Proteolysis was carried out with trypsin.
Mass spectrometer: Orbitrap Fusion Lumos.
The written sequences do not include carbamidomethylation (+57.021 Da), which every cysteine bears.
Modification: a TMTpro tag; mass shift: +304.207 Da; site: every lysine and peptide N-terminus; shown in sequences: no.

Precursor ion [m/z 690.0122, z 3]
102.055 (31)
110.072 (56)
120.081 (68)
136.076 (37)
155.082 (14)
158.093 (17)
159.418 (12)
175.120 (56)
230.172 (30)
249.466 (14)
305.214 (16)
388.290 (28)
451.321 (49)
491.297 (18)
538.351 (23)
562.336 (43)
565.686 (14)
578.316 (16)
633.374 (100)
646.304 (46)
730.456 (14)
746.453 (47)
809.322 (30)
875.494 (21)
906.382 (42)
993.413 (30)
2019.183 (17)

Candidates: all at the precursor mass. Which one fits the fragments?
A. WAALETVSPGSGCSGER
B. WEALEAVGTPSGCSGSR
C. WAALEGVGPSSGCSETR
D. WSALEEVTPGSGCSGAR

Choose A, WAALETVSPGSGCSGER.

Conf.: very high, 99%
Annotated peaks: y1 +R (175.120), y8 (809.322), y9 +P (906.382), y10 +S (993.413), b1 +W (491.297), b2 +A (562.336), b3 +A (633.374), b4 +L (746.453), b5 +E (875.494), y1-NH3 (158.093), internal PG (155.082), immonium E (102.055), whole tag (305.214)